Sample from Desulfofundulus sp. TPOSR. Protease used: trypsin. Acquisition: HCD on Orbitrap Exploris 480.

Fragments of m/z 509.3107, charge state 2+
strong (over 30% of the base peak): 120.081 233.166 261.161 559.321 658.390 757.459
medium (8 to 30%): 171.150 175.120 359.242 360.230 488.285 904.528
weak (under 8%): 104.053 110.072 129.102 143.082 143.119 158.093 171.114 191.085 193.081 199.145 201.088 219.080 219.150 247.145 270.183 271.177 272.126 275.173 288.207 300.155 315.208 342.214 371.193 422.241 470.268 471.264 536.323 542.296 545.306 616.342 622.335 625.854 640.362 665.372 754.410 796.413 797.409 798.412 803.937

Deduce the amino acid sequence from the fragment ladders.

A neutral mass of 1016.607 Da follows from the precursor at m/z 509.3107 with charge 2+.

y ions, from the C-terminus, starting at water plus a proton (19.018):
y1 175.120: +156.102 = R
y2 288.207: +113.087 = L/I
y3 359.242: +71.035 = A
y4 488.285: +129.043 = E
y5 559.321: +71.036 = A
y6 658.390: +99.069 = V
y7 757.459: +99.069 = V
y8 904.528: +147.069 = F
MH+ minus the last y ion: 113.09 = L/I

Reading the b ions from the N-terminus, with a proton (1.007) as the start:
b2 261.161: +260.154 = a gap (could be F + L/I, in either order)
b3 360.230: +99.069 = V

The peptide matched here is LFVVAEALR; its mass is calculated as 1016.602 Da. Telling L from I takes more than these masses.

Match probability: 99%
Annotation: {"y7": 757.459, "y6": 658.390, "a2": 233.166, "y5": 559.321, "b2": 261.161, "imm F": 120.081, "y8": 904.528, "b3": 360.230, "y4": 488.285, "y1": 175.120, "int. VV-CO": 171.150, "y3": 359.242, "int. FV-CO": 219.150, "int. VV": 199.145, "int. FV": 247.145, "y2": 288.207, "y2-NH3": 271.177, "int. AEA": 272.126, "y5-NH3": 542.296, "int. VA": 171.114, "int. VAEA": 371.193, "int. VVA": 270.183, "int. VAE": 300.155, "int. AE": 201.088, "int. VA-CO": 143.119, "y1-NH3": 158.093}